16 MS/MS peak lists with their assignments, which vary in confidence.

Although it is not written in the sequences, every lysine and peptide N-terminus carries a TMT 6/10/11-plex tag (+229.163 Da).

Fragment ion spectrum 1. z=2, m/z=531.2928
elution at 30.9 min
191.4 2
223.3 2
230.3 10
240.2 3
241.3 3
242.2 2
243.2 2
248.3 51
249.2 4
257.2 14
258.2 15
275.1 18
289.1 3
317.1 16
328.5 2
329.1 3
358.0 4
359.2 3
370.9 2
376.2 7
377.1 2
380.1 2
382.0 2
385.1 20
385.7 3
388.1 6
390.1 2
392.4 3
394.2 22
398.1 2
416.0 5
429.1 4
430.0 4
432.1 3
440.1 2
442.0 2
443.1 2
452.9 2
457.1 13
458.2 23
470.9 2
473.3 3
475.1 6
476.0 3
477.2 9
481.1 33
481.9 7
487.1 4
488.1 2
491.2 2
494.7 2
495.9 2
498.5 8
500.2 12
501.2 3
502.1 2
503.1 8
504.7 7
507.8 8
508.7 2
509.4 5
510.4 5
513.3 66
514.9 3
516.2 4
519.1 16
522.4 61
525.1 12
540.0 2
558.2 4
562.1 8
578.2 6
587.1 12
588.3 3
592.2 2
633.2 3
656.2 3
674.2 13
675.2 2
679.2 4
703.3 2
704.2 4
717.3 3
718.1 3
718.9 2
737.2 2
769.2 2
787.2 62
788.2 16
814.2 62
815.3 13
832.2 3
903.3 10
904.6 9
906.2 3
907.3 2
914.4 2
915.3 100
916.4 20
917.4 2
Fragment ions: 275.1 y2; 388.1 y3; 475.1 y4; 562.1 y5; 633.2 y6; 704.2 y7; 358.0 b1; 429.1 b2; 500.2 b3; 587.1 b4; 674.2 b5; 787.2 b6; 915.3 b7; 457.1 y4-H2O; 656.2 b5-H2O; 769.2 b6-H2O; 522.4 parent-H2O(2+); 476.0 y4 13C; 501.2 b3 13C; 588.3 b4 13C; 675.2 b5 13C; 788.2 b6 13C; 916.4 b7 13C
ID: QAASSLQQ - high, 99%
Mass error: -0.5 ppm | Intensity explained: 39% | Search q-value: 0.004 | Protein's organism: Homo sapiens

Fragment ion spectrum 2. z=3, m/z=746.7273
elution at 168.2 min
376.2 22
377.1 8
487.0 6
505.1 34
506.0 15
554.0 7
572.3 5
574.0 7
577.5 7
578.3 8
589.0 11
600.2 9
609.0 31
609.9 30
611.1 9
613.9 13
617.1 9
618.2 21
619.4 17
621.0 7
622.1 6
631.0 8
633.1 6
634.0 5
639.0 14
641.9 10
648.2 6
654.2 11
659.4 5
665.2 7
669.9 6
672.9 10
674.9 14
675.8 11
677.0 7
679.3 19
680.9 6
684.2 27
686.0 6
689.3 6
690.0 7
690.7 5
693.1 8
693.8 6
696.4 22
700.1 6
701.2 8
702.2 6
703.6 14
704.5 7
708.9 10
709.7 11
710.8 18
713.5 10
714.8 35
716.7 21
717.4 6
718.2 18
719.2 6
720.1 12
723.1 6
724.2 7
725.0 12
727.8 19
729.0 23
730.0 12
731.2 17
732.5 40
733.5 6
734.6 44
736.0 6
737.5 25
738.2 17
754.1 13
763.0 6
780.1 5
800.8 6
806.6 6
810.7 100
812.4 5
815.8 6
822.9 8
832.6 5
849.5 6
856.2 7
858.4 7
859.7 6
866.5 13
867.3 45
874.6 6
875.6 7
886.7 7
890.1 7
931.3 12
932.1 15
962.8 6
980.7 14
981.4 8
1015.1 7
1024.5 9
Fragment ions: 376.2 y1; 505.1 y2; 618.2 y3; 731.2 y4; 609.0 b9(2+); 674.9 b10(2+); 718.2 b11(2+); 810.7 b13(2+); 867.3 b14(2+); 931.3 b15(2+); 600.2 y3-H2O or b9-H2O(2+); 377.1 y1 13C; 506.0 y2 13C
ID: SNNMNLDQAMSALLEK with an M+1 precursor - medium, 75%

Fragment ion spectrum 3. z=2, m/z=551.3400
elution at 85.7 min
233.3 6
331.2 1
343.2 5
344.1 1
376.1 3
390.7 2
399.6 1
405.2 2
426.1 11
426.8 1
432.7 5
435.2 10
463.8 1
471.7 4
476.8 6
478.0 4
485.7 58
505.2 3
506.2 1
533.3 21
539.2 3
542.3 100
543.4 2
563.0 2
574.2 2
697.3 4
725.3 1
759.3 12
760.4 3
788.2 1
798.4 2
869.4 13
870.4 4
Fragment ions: 405.2 y4; 759.3 y8; 343.2 b1; 539.2 b3; 697.3 b5; 869.4 b7; 542.3 parent-H2O(2+); 760.4 y8 13C; 870.4 b7 13C
ID: LPVGTTATL - high, 99%
Mass error: +0.9 ppm | Intensity explained: 49% | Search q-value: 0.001 | Protein's organism: Homo sapiens

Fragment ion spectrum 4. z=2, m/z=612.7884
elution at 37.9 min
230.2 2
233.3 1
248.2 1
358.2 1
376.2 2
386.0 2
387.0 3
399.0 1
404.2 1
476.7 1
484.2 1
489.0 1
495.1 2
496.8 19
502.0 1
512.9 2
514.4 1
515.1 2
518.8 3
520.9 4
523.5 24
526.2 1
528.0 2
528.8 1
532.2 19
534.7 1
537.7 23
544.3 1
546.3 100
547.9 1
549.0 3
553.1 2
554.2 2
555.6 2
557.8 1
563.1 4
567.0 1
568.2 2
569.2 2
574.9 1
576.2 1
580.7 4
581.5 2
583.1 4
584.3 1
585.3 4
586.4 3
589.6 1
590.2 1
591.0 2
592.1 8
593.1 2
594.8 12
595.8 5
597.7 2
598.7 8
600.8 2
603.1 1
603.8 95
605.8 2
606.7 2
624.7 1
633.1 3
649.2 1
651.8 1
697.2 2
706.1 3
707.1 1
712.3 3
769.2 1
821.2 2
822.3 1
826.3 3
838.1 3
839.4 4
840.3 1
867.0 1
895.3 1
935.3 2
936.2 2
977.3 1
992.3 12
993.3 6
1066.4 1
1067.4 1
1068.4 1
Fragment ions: 633.1 y6; 520.9 b2; 592.1 b3; 706.1 b4; 821.2 b5; 935.3 b6; 992.3 b7; 387.0 y4-NH3; 603.8 parent-H2O(2+); 593.1 b3 13C; 707.1 b4 13C; 822.3 b5 13C; 936.2 b6 13C; 993.3 b7 13C
ID: QYANDNGVD - medium, 80%

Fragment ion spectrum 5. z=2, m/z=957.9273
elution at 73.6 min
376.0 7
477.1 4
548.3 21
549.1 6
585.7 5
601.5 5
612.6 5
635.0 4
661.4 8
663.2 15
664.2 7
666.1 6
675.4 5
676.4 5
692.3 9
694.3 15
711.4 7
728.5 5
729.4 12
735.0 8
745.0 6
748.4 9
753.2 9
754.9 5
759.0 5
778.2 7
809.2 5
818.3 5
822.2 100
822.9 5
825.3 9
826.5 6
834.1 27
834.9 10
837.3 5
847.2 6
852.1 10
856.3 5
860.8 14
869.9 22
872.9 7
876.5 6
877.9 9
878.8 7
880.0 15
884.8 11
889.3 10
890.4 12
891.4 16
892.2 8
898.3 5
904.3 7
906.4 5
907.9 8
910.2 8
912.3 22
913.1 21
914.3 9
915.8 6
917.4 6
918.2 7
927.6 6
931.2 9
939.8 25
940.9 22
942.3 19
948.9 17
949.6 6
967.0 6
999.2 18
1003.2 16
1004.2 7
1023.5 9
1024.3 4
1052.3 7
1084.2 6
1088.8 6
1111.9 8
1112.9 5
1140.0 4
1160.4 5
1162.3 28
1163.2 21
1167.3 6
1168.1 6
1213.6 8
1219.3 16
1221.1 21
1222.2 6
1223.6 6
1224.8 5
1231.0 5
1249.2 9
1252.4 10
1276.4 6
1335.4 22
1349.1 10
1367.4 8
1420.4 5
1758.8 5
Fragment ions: 753.2 y10; 1003.2 y12; 692.3 b6; 912.3 b8; 999.2 b9; 1162.3 b10; 1219.3 b11; 1276.4 b12; 1420.4 b14; 477.1 y6-H2O; 735.0 y10-H2O; 948.9 parent-H2O(2+); 1004.2 y12 13C; 1163.2 b10 13C
ID: GGGGSFGYSYGGGSGGGFSA - medium, 75%

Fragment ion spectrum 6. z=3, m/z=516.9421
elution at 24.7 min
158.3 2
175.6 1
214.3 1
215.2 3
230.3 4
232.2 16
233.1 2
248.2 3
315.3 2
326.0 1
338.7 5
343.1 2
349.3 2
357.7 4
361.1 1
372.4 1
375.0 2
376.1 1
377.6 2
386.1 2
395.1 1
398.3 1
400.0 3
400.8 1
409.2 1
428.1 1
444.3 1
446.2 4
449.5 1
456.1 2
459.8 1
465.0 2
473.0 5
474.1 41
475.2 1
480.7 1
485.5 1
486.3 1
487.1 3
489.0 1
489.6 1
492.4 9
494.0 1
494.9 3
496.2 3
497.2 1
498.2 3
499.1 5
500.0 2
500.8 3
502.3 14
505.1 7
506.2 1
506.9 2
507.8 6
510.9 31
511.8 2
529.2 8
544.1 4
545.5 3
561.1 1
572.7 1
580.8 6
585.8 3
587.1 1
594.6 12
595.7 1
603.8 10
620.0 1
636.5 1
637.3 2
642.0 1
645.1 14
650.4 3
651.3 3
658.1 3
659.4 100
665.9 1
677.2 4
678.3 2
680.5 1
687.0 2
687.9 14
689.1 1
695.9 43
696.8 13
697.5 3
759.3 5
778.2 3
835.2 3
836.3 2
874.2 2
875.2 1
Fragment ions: 232.2 y2; 492.4 y4; 677.2 y6; 778.2 y7; 603.8 y12(2+); 659.4 b11(2+); 687.9 b12(2+); 594.6 b10(2+) or y12-H2O(2+); 510.9 parent-H2O(3+); 678.3 y6 13C
ID: LGSGR(me)GTGQMEGR - fairly high, 85%
Mass error: +0.2 ppm | Intensity explained: 39% | Protein's organism: Homo sapiens

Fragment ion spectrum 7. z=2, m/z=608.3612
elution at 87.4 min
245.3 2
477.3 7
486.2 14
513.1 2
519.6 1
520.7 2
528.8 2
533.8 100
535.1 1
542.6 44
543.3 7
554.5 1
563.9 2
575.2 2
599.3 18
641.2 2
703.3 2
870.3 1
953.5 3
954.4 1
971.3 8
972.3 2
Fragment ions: 245.3 y2; 703.3 y6; 513.1 b3; 641.2 b4; 870.3 b6; 971.3 b7; 953.5 b7-H2O; 599.3 parent-H2O(2+); 972.3 b7 13C
ID: ALVQNDTLL - fairly high, 90%
Mass error: +0.4 ppm | Intensity explained: 18% | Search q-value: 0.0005 | Protein's organism: Homo sapiens

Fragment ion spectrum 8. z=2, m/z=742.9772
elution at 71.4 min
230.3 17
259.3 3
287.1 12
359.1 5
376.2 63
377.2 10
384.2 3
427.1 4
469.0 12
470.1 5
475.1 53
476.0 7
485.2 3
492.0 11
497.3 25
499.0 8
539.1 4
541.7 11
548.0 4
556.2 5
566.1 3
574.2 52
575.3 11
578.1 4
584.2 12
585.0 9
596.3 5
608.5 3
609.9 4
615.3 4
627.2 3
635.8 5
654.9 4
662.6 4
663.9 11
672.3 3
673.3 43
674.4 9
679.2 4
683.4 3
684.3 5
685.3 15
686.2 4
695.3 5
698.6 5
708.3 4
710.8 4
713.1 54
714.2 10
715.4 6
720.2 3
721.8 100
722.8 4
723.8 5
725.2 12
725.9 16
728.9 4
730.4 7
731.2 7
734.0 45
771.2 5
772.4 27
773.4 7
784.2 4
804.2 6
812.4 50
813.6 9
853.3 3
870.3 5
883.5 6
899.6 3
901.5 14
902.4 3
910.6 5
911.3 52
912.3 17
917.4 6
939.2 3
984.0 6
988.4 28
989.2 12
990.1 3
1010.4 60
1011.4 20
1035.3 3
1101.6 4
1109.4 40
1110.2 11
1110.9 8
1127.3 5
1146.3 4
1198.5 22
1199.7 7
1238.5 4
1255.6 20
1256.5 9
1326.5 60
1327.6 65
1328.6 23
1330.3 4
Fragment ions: 376.2 y1; 475.1 y2; 574.2 y3; 673.3 y4; 772.4 y5; 901.5 y6; 988.4 y7; 1101.6 y8; 1198.5 y9; 287.1 b1; 384.2 b2; 497.3 b3; 584.2 b4; 713.1 b5; 812.4 b6; 911.3 b7; 1010.4 b8; 1109.4 b9; 359.1 y1-NH3; 566.1 b4-H2O; 695.3 b5-H2O; 469.0 a3; 685.3 a5; 734.0 parent-H2O(2+); 377.2 y1 13C; 476.0 y2 13C; 575.3 y3 13C; 674.4 y4 13C; 714.2 b5 13C; 773.4 y5 13C; 902.4 y6 13C; 912.3 b7 13C; 989.2 y7 13C; 1011.4 b8 13C; 1110.2 b9 13C; 1199.7 y9 13C
ID: GPISEVVVVK - high, 99%
Mass error: +1.3 ppm | Intensity explained: 58% | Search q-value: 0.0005 | Protein's organism: Homo sapiens

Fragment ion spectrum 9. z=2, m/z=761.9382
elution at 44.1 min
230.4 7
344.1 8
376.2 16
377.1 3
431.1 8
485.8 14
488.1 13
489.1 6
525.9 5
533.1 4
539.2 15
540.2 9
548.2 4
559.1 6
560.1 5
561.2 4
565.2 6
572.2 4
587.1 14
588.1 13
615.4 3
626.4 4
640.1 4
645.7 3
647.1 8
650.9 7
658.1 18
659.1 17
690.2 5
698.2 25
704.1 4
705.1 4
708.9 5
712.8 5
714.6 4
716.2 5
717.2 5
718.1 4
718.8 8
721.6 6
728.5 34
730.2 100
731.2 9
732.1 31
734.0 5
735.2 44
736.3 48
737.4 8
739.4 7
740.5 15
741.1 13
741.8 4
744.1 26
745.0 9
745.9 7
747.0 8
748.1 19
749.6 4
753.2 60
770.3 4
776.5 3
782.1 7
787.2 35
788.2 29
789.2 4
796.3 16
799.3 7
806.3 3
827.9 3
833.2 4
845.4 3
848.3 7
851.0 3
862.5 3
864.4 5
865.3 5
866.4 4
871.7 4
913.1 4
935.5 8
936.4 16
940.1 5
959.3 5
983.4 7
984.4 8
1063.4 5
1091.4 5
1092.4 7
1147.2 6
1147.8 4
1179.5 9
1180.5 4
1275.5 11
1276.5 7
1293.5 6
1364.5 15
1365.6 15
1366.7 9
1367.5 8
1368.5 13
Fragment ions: 376.2 y1; 539.2 y2; 735.2 y4; 864.4 y5; 935.5 y6; 1091.4 y8; 344.1 b1; 431.1 b2; 488.1 b3; 587.1 b4; 658.1 b5; 787.2 b6; 983.4 b8; 559.1 a4; 753.2 parent-NH3(2+); 377.1 y1 13C
ID: NSGVAEPVYK with an M+1 precursor - high, 99%
Intensity explained: 24% | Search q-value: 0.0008 | Protein's organism: Homo sapiens

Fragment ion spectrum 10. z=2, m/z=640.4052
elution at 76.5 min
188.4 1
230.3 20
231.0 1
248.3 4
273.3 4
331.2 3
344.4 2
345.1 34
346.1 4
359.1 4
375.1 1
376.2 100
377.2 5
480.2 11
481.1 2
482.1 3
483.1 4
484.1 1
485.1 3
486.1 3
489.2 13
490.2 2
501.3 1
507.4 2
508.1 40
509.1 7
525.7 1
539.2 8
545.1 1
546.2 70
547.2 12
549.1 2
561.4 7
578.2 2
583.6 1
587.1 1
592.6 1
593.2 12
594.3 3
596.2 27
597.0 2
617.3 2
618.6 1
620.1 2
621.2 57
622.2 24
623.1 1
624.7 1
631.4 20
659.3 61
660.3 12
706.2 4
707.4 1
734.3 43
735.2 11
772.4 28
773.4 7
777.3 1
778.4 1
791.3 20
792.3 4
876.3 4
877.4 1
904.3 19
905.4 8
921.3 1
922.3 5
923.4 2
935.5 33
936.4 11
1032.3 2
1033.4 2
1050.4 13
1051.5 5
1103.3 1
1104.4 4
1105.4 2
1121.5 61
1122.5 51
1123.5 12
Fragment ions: 376.2 y1; 489.2 y2; 546.2 y3; 659.3 y4; 772.4 y5; 935.5 y6; 345.1 b1; 508.1 b2; 621.2 b3; 734.3 b4; 791.3 b5; 904.3 b6; 359.1 y1-NH3; 480.2 a2; 593.2 a3; 706.2 a4; 876.3 a6; 631.4 parent-H2O(2+); 377.2 y1 13C; 490.2 y2 13C; 509.1 b2 13C; 547.2 y3 13C; 622.2 b3 13C; 660.3 y4 13C; 735.2 b4 13C; 792.3 b5 13C; 905.4 b6 13C; 936.4 y6 13C
ID: DYILGLK - high, 99%
Mass error: +0.4 ppm | Intensity explained: 69% | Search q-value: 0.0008

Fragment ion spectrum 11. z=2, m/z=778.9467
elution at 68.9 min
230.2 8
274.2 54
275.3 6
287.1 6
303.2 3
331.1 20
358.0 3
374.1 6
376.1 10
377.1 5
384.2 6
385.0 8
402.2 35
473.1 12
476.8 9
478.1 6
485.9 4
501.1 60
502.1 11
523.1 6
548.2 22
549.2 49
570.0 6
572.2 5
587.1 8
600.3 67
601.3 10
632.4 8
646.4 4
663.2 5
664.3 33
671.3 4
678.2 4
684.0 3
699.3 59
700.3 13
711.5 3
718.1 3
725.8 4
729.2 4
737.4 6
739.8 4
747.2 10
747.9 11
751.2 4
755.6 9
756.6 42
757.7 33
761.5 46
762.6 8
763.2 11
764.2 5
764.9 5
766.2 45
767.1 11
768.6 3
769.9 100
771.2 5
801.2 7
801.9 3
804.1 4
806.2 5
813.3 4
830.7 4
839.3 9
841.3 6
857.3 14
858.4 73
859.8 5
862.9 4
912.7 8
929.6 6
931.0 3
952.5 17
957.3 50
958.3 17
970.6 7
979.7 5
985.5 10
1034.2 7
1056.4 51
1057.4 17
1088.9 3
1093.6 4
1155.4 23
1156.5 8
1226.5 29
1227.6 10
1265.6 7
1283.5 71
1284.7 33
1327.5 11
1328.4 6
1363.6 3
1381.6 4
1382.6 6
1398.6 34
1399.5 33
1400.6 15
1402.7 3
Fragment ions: 274.2 y2; 587.1 y5; 801.2 y7; 858.4 y8; 957.3 y9; 1056.4 y10; 1155.4 y11; 1226.5 y12; 331.1 b1; 402.2 b2; 501.1 b3; 600.3 b4; 699.3 b5; 756.6 b6; 857.3 b7; 970.6 b8; 1283.5 b11; 1382.6 b12; 841.3 y8-NH3; 384.2 b2-H2O; 839.3 b7-H2O; 952.5 b8-H2O; 1265.6 b11-H2O; 303.2 a1; 374.1 a2; 473.1 a3; 572.2 a4; 671.3 a5; 769.9 parent-H2O(2+); 502.1 b3 13C; 601.3 b4 13C; 958.3 y9 13C; 1057.4 y10 13C; 1156.5 y11 13C; 1227.6 y12 13C; 1284.7 b11 13C
ID: TAVVVGTITD(-h2o)DVR - very low, 35%; or TAVVVGTITDD(-h2o)VR - very low, 35%; or TAVVVGTIT(-h2o)DDVR - very low, 20%
Protein's organism: Homo sapiens

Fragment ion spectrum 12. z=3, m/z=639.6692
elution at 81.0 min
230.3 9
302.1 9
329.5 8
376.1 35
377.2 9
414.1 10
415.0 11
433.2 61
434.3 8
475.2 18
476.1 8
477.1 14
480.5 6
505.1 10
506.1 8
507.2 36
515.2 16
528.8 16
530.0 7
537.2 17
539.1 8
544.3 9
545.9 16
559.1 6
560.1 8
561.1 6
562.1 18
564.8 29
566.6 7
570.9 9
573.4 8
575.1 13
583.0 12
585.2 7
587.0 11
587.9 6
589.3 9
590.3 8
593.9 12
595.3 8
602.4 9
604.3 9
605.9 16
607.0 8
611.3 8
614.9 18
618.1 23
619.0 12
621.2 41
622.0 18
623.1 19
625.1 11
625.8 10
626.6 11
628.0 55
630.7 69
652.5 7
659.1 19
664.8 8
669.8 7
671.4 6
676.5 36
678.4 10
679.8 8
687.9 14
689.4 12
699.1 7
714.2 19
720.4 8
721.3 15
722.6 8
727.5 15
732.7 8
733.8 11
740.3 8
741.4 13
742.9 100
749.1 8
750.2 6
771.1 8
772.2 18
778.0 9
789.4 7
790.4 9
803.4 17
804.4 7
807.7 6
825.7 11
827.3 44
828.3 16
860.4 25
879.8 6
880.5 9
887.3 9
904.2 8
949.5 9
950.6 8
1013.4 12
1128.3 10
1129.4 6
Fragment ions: 376.1 y1; 433.2 y2; 562.1 y3; 789.4 y5; 545.9 y7(2+); 602.4 y8(2+); 714.2 b5; 827.3 b6; 414.1 b6(2+); 1013.4 b7; 507.2 b7(2+); 1128.3 b8; 564.8 b8(2+); 621.2 b9(2+); 678.4 b10(2+); 742.9 b11(2+); 544.3 y3-H2O; 377.2 y1 13C; 434.3 y2 13C; 828.3 b6 13C; 1129.4 b8 13C
ID: D(-h2o)GQAMLWDLNEGK - fairly high, 85%
Mass error: -0.5 ppm | Intensity explained: 34% | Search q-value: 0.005 | Protein's organism: Homo sapiens

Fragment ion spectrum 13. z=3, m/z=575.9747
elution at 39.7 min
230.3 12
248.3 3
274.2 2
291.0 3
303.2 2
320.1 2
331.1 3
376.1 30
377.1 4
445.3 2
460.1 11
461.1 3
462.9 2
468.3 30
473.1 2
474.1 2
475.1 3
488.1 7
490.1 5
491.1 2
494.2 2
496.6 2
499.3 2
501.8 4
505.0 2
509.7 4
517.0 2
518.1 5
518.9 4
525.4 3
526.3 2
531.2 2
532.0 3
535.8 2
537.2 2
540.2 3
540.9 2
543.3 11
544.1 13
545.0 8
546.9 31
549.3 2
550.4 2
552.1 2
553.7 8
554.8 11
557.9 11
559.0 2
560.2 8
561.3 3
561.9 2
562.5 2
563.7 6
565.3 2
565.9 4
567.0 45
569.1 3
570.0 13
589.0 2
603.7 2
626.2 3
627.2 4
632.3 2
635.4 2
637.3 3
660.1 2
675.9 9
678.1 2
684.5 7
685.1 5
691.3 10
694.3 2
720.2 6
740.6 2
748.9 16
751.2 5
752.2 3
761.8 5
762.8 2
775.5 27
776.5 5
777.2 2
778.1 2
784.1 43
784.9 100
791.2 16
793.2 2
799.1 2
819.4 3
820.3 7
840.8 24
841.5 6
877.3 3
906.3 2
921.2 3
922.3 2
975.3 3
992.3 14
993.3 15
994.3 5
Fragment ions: 376.1 y1; 490.1 y2; 637.3 y3; 694.3 y4; 751.2 y5; 468.3 y6(2+); 626.2 y10(2+); 475.1 b3; 791.2 b7; 975.3 b8; 675.9 b12(2+); 560.2 y8-H2O(2+); 570.0 parent-H2O(3+); 377.1 y1 13C; 491.1 y2 13C; 752.2 y5 13C
ID: GGMGGSDR(me2)GGFNK - fairly high, 85%
Mass error: -0.6 ppm | Intensity explained: 19% | Protein's organism: Homo sapiens

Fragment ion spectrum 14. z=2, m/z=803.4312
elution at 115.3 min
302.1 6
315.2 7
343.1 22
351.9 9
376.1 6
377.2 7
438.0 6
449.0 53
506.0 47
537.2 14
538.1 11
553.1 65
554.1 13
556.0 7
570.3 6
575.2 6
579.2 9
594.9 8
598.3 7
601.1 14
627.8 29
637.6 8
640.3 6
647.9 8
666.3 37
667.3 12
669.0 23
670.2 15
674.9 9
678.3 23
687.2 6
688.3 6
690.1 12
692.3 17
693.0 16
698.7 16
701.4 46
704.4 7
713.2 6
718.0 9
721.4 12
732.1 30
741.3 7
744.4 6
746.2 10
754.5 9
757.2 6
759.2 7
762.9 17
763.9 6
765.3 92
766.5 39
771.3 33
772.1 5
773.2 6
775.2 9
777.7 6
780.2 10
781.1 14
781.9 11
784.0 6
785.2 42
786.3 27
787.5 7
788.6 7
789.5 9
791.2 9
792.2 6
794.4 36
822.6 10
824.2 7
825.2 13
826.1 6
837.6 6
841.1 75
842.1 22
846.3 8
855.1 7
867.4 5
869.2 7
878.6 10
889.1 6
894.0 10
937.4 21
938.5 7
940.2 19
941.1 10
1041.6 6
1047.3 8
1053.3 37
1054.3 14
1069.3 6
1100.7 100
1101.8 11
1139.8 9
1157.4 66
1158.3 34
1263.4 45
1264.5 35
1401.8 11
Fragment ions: 351.9 y2; 449.0 y3; 506.0 y4; 669.0 y5; 841.1 y7; 940.2 y8; 1053.3 y9; 1263.4 y11; 343.1 b1; 553.1 b3; 666.3 b4; 765.3 b5; 937.4 b7; 1157.4 b9; 315.2 a1; 794.4 parent-H2O(2+); 554.1 b3 13C; 667.3 b4 13C; 766.5 b5 13C; 842.1 y7 13C; 938.5 b7 13C; 941.1 y8 13C; 1054.3 y9 13C; 1158.3 b9 13C; 1264.5 y11 13C
ID: IPIIVGDYGPM(ox)W - high, 99%
Mass error: +0.2 ppm | Intensity explained: 48% | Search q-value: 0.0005 | Protein's organism: Homo sapiens

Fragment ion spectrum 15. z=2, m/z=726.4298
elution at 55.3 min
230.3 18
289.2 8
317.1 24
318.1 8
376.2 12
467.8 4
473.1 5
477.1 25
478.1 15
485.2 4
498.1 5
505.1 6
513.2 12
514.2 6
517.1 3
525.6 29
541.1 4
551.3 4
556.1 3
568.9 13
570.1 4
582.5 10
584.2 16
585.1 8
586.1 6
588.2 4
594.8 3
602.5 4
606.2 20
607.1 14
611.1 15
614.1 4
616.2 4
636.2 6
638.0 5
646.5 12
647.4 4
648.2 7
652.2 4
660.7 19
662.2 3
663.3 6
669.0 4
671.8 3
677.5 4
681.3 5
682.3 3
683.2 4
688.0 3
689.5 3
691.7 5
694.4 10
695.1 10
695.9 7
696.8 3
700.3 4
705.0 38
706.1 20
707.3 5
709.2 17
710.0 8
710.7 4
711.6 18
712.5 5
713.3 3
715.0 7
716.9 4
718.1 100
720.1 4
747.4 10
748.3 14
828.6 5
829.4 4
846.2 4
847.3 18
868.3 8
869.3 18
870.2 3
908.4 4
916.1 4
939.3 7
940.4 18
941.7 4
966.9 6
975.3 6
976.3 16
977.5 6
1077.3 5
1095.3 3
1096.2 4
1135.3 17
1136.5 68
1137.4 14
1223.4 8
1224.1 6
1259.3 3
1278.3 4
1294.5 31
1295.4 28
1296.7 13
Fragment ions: 376.2 y1; 477.1 y2; 606.2 y3; 705.0 y4; 868.3 y5; 939.3 y6; 1135.3 y8; 317.1 b1; 513.2 b3; 584.2 b4; 747.4 b5; 846.2 b6; 975.3 b7; 588.2 y3-H2O; 485.2 a3; 718.1 parent-NH3(2+); 514.2 b3 13C; 585.1 b4 13C; 706.1 y4 13C
ID: SPVAYVETK - high, 99%
Mass error: +0.9 ppm | Intensity explained: 32% | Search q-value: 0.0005 | Protein's organism: Homo sapiens

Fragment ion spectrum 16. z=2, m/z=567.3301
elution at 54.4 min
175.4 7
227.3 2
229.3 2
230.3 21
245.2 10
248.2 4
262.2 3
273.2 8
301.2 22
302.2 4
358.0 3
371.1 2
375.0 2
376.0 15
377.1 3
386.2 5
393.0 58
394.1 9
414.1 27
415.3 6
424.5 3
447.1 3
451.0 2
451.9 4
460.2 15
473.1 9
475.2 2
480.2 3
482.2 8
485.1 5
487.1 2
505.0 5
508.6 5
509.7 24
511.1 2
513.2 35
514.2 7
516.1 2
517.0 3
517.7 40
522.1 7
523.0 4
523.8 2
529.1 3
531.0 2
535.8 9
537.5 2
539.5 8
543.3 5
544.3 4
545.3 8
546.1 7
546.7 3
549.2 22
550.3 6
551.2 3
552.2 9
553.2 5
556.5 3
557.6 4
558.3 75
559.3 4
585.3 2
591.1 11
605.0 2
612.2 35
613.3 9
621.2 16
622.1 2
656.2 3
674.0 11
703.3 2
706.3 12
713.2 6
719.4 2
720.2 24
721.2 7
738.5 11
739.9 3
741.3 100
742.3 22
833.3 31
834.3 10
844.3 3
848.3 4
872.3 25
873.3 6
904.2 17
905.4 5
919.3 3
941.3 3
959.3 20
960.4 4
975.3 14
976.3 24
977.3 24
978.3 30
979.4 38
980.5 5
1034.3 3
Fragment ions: 393.0 y3; 522.1 y4; 621.2 y5; 720.2 y6; 833.3 y7; 414.1 b2; 513.2 b3; 612.2 b4; 741.3 b5; 872.3 b6; 959.3 b7; 376.0 y3-NH3; 505.0 y4-NH3; 941.3 b7-H2O; 386.2 a2; 558.3 parent-H2O(2+); 377.1 y3-NH3 13C; 394.1 y3 13C; 415.3 b2 13C; 514.2 b3 13C; 613.3 b4 13C; 622.1 y5 13C; 721.2 y6 13C; 742.3 b5 13C; 834.3 y7 13C; 873.3 b6 13C; 960.4 b7 13C
ID: ALVVEMSR - high, 99%
Mass error: -1.8 ppm | Intensity explained: 50% | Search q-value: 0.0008 | Protein's organism: Homo sapiens

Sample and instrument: Organism: Homo sapiens. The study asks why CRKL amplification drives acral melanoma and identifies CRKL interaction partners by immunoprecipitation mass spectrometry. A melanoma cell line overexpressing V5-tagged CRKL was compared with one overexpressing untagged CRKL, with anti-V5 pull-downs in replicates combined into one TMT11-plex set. The enzyme used for digestion was trypsin. The instrument in this experiment was Orbitrap Fusion Lumos; ions were fragmented by CID. Expect fragment mass errors of up to 0.5 m/z.